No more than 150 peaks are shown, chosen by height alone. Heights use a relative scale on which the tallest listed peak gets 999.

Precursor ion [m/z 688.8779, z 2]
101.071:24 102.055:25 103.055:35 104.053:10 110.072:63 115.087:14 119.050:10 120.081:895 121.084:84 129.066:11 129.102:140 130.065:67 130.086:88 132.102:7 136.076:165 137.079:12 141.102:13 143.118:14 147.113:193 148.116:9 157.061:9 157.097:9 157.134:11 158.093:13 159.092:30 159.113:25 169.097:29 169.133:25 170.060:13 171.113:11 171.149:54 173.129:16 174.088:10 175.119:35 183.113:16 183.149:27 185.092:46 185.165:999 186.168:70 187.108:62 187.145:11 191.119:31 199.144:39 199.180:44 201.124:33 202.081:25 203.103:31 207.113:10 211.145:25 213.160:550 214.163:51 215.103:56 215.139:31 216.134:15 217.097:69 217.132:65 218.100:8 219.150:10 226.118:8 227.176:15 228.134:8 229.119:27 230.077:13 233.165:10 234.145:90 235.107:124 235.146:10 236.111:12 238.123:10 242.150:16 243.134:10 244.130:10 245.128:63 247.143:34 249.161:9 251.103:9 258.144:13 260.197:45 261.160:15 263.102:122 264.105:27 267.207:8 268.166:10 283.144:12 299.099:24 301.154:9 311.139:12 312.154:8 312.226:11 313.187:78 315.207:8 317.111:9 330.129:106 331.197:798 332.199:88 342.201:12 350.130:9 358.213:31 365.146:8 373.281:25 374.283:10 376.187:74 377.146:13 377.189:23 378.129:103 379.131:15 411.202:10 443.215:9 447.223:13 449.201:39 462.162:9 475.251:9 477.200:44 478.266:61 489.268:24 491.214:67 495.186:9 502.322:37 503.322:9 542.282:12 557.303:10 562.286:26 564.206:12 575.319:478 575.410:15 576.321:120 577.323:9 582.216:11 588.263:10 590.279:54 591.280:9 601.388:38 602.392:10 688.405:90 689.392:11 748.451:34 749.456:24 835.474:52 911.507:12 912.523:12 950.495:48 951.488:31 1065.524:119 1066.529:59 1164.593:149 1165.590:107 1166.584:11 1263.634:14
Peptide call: LVVDDFLPFPSK
Estimated probability: 99%
PTMs: none | Matched intensity: 73% | Neutral mass: 1375.741 Da | Residues the ladder does not order: L1-V2, F6-L7
Peak annotations: 147.113 (y1), 234.145 (y2), 331.197 (y3), 478.266 (y4), 575.319 (y5), 835.474 (y7), 950.495 (y8), 1065.524 (y9), 1164.593 (y10), 213.160 (b2), 312.226 (b3), 542.282 (b5), 129.102 (y1-H2O), 130.086 (y1-NH3), 216.134 (y2-H2O), 313.187 (y3-H2O), 557.303 (y5-H2O), 185.165 (a2), 157.097 (internal-PS-CO), 171.149 (internal-VV-CO), 183.149 (internal-LP-CO), 185.092 (internal-PS), 187.108 (internal-VD-CO), 199.144 (internal-VV), 211.145 (internal-LP), 215.103 (internal-VD), 217.132 (internal-PF-CO), 233.165 (internal-FL-CO), 245.128 (internal-PF), 261.160 (internal-FL), 330.129 (internal-VDD), 358.213 (internal-FLP), 376.187 (internal-DFL), 378.129 (internal-DDF), 477.200 (internal-VDDF), 491.214 (internal-DDFL), 120.081 (imm(F)), 121.084 (imm(F) 13C), 148.116 (y1 13C), 186.168 (a2 13C), 214.163 (b2 13C), 235.146 (y2 13C), 332.199 (y3 13C), 377.189 (internal-DFL 13C), 379.131 (internal-DDF 13C), 576.321 (y5 13C), 577.323 (y5 13C2), 1066.529 (y9 13C), 1165.590 (y10 13C), 1166.584 (y10 13C2)
Apparently also in the isolation window: FDNSYFVELLK [z=2] - 260.197 (y2), 263.102 (b2), 373.281 (y3), 377.146 (b3), 502.322 (y4), 601.388 (y5)

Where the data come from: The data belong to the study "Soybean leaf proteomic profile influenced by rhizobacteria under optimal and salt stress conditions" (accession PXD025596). The sample is from Glycine max. Conditions of this sample: material: leaf; setting: growth chamber, vermiculite; time: 28 days after planting. The proteins underwent trypsin digestion. The data come from Q Exactive HF.